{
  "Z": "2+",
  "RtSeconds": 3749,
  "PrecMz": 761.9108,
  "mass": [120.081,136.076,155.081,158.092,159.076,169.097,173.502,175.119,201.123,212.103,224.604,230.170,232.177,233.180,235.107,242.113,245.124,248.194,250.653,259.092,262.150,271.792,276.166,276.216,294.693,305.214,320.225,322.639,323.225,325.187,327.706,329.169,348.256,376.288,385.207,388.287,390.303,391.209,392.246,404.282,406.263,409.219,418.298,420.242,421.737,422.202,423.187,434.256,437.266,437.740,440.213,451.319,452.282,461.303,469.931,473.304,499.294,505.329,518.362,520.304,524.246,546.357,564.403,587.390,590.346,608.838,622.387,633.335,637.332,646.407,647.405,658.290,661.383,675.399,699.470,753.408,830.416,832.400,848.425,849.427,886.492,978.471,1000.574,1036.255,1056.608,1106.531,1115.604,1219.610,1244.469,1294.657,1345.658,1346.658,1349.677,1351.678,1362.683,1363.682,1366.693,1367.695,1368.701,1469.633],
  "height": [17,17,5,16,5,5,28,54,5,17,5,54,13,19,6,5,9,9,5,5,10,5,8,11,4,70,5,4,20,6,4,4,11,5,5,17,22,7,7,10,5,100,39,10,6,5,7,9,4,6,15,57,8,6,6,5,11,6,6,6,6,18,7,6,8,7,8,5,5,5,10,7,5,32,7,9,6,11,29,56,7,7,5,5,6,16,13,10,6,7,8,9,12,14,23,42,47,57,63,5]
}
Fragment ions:
| m/z | ion |
|---|---|
| 409.219 | y3 |
| 305.214 | intact tag |
| 175.119 | y1 |
| 418.298 | b1 |
| 675.399 | b3 |
| 848.425 | y7 |
| 390.303 | a1 |
| 546.357 | b2 |
| 120.081 | imm. F |
| 158.092 | y1-NH3 |
| 440.213 | int PNLD |
| 647.405 | a3 |
| 262.150 | y2 |
| 245.124 | y2-NH3 |
| 391.209 | y3-H2O |
| 886.492 | b5 |
| 325.187 | int PNL |
| 524.246 | y4 |
| 518.362 | a2 |
| 830.416 | y7-H2O |
| 637.332 | y5 |
Match: [TMTpro]-LQEPNLDFSR (confidence 0.99)
Formula: C61[13C]7H108N16[15N]2O21
Calculated mass: 1521.8112 Da
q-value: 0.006
Protein's organism: Rattus norvegicus
Precursor neutral mass: 1521.807 Da
Order not shown by the fragments: P4-N5

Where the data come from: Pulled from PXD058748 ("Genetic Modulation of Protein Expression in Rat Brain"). Organism: Rattus norvegicus. Recorded for this sample: material: whole brain. Digestion: trypsin. Fragmentation: HCD; instrument: Orbitrap Fusion.